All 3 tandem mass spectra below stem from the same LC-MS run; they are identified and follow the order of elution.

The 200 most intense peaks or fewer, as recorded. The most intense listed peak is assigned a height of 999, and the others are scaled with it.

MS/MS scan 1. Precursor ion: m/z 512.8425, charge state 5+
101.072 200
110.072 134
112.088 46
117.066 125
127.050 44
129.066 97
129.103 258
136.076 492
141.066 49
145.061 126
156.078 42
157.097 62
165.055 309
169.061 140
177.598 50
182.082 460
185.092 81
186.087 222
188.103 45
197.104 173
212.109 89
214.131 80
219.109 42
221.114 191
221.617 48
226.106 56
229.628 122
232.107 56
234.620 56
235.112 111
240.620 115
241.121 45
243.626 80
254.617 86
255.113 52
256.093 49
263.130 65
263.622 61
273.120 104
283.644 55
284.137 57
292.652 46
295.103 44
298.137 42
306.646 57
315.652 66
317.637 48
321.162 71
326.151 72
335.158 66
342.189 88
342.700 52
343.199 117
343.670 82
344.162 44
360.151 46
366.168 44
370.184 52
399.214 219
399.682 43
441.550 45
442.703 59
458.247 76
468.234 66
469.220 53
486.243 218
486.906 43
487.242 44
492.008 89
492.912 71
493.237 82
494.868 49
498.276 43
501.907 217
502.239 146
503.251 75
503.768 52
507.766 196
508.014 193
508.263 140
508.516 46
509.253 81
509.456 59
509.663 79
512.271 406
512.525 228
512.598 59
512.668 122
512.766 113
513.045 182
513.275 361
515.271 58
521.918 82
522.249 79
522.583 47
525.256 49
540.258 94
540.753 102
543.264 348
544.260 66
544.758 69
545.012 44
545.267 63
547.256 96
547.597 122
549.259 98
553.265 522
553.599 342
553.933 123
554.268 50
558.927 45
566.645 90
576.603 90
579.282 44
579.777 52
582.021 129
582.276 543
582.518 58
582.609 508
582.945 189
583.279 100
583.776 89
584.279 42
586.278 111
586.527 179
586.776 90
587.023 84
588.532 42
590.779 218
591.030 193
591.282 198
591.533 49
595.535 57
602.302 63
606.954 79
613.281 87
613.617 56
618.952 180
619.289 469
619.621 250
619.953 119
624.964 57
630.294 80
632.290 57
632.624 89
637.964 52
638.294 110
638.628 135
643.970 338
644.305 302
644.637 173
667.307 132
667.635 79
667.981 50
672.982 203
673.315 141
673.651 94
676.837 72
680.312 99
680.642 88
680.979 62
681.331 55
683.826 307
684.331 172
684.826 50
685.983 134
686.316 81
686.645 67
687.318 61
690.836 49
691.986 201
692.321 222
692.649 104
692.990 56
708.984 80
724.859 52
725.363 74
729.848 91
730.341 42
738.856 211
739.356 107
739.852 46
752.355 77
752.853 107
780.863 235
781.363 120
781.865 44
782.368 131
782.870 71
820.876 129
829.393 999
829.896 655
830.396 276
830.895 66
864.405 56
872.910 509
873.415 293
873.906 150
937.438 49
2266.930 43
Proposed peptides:
1. GRQGSGSGQSPGHGQRGSGSRQSPSY at M+1 | 99%
Calculated monoisotopic mass: 2558.1719 Da
Species: Homo sapiens
Peak annotations: [(182.082, "y1"), (366.168, "y3"), (683.826, "y13++"), (752.355, "y14++"), (501.907, "y14+++"), (780.863, "y15++"), (829.393, "y16++"), (553.265, "y16+++"), (872.910, "y17++"), (582.276, "y17+++"), (624.964, "y18+++"), (643.970, "y19+++"), (672.982, "y20+++"), (691.986, "y21+++"), (214.131, "b2"), (342.189, "b3"), (399.214, "b4"), (486.243, "b5"), (243.626, "b5++"), (543.264, "b6"), (630.294, "b7"), (315.652, "b7++"), (344.162, "b8++"), (820.876, "y16-NH3++"), (864.405, "y17-NH3++"), (197.104, "b2-NH3"), (468.234, "b5-H2O"), (469.220, "b5-NH3"), (234.620, "b5-H2O++"), (235.112, "b5-NH3++"), (525.256, "b6-H2O"), (263.130, "b6-H2O++"), (263.622, "b6-NH3++"), (306.646, "b7-H2O++"), (335.158, "b8-H2O++"), (399.682, "b9-NH3++"), (442.703, "b10-H2O++"), (458.247, "a5"), (515.271, "a6"), (602.302, "a7"), (117.066, "int. GS-CO"), (127.050, "int. GS-H2O"), (145.061, "int. GS"), (157.097, "int. SP-CO"), (185.092, "int. SP"), (186.087, "int. QG"), (273.120, "int. QGS"), (360.151, "int. SGQS"), (101.072, "imm(Q)"), (110.072, "imm(H)"), (112.088, "imm(R-NH3)"), (136.076, "imm(Y)"), (487.242, "b5 iso1"), (502.239, "y14+++ iso1"), (553.599, "y16+++ iso1"), (553.933, "y16+++ iso2"), (554.268, "y16+++ iso3"), (582.609, "y17+++ iso1"), (582.945, "y17+++ iso2"), (583.279, "y17+++ iso3"), (644.305, "y19+++ iso1"), (644.637, "y19+++ iso2"), (673.315, "y20+++ iso1"), (673.651, "y20+++ iso2"), (684.331, "y13++ iso1"), (692.321, "y21+++ iso1"), (752.853, "y14++ iso1"), (781.363, "y15++ iso1"), (781.865, "y15++ iso2"), (829.896, "y16++ iso1"), (830.396, "y16++ iso2"), (830.895, "y16++ iso3"), (873.415, "y17++ iso1")]

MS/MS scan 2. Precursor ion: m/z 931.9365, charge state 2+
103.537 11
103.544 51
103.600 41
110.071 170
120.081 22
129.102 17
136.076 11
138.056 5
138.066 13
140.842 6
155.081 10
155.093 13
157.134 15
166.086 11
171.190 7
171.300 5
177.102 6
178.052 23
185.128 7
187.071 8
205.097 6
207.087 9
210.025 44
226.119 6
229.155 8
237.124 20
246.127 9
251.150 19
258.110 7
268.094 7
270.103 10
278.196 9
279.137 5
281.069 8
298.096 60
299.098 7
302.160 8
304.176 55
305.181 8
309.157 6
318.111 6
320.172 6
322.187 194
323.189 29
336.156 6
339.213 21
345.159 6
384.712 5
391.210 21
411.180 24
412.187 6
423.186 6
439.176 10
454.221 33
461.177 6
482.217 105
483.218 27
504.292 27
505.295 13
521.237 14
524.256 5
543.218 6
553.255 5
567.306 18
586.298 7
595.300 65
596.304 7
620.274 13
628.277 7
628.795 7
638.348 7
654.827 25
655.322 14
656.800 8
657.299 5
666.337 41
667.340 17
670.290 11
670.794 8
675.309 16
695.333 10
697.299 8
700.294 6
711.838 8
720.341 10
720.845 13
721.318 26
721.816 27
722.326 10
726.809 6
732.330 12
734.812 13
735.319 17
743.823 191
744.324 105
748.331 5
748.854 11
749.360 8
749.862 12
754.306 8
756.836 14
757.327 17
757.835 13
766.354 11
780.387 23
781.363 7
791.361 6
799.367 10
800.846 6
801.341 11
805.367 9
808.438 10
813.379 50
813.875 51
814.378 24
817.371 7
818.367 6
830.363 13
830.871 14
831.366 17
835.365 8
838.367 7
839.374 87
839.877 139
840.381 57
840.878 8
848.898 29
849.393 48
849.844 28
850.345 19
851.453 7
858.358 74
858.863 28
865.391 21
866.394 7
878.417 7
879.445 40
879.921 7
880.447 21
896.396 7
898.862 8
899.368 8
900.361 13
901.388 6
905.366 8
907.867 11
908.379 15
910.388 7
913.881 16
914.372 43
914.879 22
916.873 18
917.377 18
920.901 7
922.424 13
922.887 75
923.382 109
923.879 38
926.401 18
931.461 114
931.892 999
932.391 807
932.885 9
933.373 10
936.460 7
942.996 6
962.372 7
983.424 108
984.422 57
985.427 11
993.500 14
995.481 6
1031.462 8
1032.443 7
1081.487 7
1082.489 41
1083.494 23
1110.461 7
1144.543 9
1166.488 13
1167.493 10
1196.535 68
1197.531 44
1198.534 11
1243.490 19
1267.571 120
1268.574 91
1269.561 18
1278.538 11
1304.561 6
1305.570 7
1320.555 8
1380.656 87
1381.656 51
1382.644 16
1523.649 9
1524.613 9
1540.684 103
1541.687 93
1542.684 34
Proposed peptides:
1. ALHC[Carbamidomethyl]IANVGSREMGEAF at M+1 | 99%
Calculated monoisotopic mass: 1860.8611 Da
Species: Homo sapiens
Peak annotations: [(166.086, "y1"), (237.124, "y2"), (423.186, "y4"), (839.374, "y7"), (926.401, "y8"), (983.424, "y9"), (1082.489, "y10"), (1196.535, "y11"), (1267.571, "y12"), (1380.656, "y13"), (1540.684, "y14"), (185.128, "b2"), (322.187, "b3"), (482.217, "b4"), (595.300, "b5"), (666.337, "b6"), (780.387, "b7"), (879.445, "b8"), (654.827, "b12++"), (720.341, "b13++"), (748.854, "b14++"), (813.379, "b15++"), (848.898, "b16++"), (1523.649, "y14-NH3"), (830.363, "y15-H2O++"), (304.176, "b3-H2O"), (711.838, "b13-NH3++"), (157.134, "a2"), (454.221, "a4"), (567.306, "a5"), (638.348, "a6"), (851.453, "a8"), (922.424, "precursor-H2O++"), (187.071, "int. GE"), (251.150, "int. LH"), (258.110, "int. GEA"), (270.103, "int. HC[Carbamidomethyl]-CO"), (298.096, "int. HC[Carbamidomethyl]"), (318.111, "int. EMG"), (345.159, "int. C[Carbamidomethyl]IA"), (411.180, "int. LHC[Carbamidomethyl]"), (110.071, "imm(H)"), (120.081, "imm(F)"), (299.098, "int. HC[Carbamidomethyl] iso1"), (305.181, "b3-H2O iso1"), (323.189, "b3 iso1"), (412.187, "int. LHC[Carbamidomethyl] iso1"), (483.218, "b4 iso1"), (596.304, "b5 iso1"), (655.322, "b12++ iso1"), (667.340, "b6 iso1"), (720.845, "b13++ iso1"), (749.360, "b14++ iso1"), (749.862, "b14++ iso2"), (813.875, "b15++ iso1"), (814.378, "b15++ iso2"), (830.871, "y15-H2O++ iso1"), (831.366, "y15-H2O++ iso2"), (840.381, "y7 iso1"), (849.393, "b16++ iso1"), (880.447, "b8 iso1"), (984.422, "y9 iso1"), (985.427, "y9 iso2"), (1083.494, "y10 iso1"), (1197.531, "y11 iso1"), (1198.534, "y11 iso2"), (1268.574, "y12 iso1"), (1381.656, "y13 iso1"), (1541.687, "y14 iso1"), (1542.684, "y14 iso2")]

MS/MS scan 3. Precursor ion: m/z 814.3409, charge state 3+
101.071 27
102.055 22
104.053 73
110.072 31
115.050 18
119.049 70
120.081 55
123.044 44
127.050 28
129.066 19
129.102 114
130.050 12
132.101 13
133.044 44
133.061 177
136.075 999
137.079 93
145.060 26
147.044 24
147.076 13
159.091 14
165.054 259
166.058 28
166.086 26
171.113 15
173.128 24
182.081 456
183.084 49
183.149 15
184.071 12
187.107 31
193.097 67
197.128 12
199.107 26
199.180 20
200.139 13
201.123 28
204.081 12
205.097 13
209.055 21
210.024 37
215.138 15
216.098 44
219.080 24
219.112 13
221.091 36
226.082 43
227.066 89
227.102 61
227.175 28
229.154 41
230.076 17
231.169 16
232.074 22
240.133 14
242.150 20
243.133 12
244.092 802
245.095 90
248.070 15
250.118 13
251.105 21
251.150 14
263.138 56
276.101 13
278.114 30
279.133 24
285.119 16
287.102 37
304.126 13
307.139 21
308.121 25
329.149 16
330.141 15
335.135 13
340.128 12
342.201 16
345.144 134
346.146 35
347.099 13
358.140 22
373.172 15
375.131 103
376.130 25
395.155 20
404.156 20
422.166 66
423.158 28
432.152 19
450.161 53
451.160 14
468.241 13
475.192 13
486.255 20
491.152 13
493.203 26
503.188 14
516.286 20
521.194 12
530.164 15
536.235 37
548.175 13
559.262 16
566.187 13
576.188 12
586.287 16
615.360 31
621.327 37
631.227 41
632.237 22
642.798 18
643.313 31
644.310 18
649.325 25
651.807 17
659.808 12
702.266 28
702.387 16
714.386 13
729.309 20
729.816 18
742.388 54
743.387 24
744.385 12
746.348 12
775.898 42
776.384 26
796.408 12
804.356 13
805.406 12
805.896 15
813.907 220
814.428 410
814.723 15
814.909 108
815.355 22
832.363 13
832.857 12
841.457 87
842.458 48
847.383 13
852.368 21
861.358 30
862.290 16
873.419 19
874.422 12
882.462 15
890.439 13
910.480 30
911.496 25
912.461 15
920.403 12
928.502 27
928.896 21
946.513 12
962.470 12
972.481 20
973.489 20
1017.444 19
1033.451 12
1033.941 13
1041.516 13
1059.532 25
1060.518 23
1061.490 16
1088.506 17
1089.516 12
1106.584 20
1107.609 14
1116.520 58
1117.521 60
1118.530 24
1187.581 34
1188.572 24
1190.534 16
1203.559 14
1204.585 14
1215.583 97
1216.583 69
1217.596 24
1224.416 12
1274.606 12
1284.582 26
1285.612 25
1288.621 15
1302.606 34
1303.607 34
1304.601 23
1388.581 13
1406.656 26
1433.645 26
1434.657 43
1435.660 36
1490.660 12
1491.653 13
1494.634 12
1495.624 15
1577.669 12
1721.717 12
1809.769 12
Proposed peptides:
1. DQMPEPRYVVSMGSC[Carbamidomethyl]AN[Deamidated]GGGYY at M+2 | 90%
Calculated monoisotopic mass: 2437.9977 Da
Species: Homo sapiens
Peak annotations: [(182.081, "y1"), (345.144, "y2"), (631.227, "y6"), (702.266, "y7"), (862.290, "y8"), (1224.416, "y12"), (244.092, "b2"), (375.131, "b3"), (1017.444, "b8"), (1116.520, "b9"), (1215.583, "b10"), (1302.606, "b11"), (651.807, "b11++"), (1433.645, "b12"), (1490.660, "b13"), (226.082, "b2-H2O"), (227.066, "b2-NH3"), (1284.582, "b11-H2O"), (642.798, "b11-H2O++"), (216.098, "a2"), (1187.581, "a10"), (1274.606, "a11"), (115.050, "int. GG"), (127.050, "int. GS-H2O"), (145.060, "int. GS"), (187.107, "int. VS"), (193.097, "int. GY-CO"), (199.107, "int. PE-CO"), (204.081, "int. C[Carbamidomethyl]A-CO"), (219.080, "int. SM"), (221.091, "int. GY"), (227.102, "int. PE"), (230.076, "int. N[Deamidated]GG"), (232.074, "int. C[Carbamidomethyl]A"), (248.070, "int. SC[Carbamidomethyl]"), (263.138, "int. YV"), (276.101, "int. SMG"), (278.114, "int. GGY"), (335.135, "int. GGGY"), (340.128, "int. MPE-H2O"), (347.099, "int. C[Carbamidomethyl]AN[Deamidated]"), (358.140, "int. MPE"), (615.360, "int. PRYVV"), (643.313, "int. PEPRY"), (702.387, "int. PRYVVS"), (742.388, "int. PEPRYV"), (101.071, "imm(Q)"), (102.055, "imm(E)"), (104.053, "imm(M)"), (133.044, "imm(C(cam))"), (136.075, "imm(Y)"), (137.079, "imm(Y) iso1"), (183.084, "y1 iso1"), (245.095, "b2 iso1"), (346.146, "y2 iso1"), (644.310, "int. PEPRY iso1"), (743.387, "int. PEPRYV iso1"), (744.385, "int. PEPRYV iso2"), (1117.521, "b9 iso1"), (1118.530, "b9 iso2"), (1216.583, "b10 iso1"), (1217.596, "b10 iso2"), (1303.607, "b11 iso1"), (1304.601, "b11 iso2"), (1434.657, "b12 iso1"), (1435.660, "b12 iso2"), (1491.653, "b13 iso1")]

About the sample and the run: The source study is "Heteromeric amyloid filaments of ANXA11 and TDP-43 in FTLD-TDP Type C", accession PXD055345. Sample from Homo sapiens. Sample details: material: prefrontal cortex, sarkosyl-insoluble filament extract; clinical group: FTLD-TDP type C; extract: sarkosyl-insoluble, chymotrypsin digest; fraction: 4. The proteins were cleaved with chymotrypsin. Instrument and fragmentation method: Q Exactive Plus, HCD.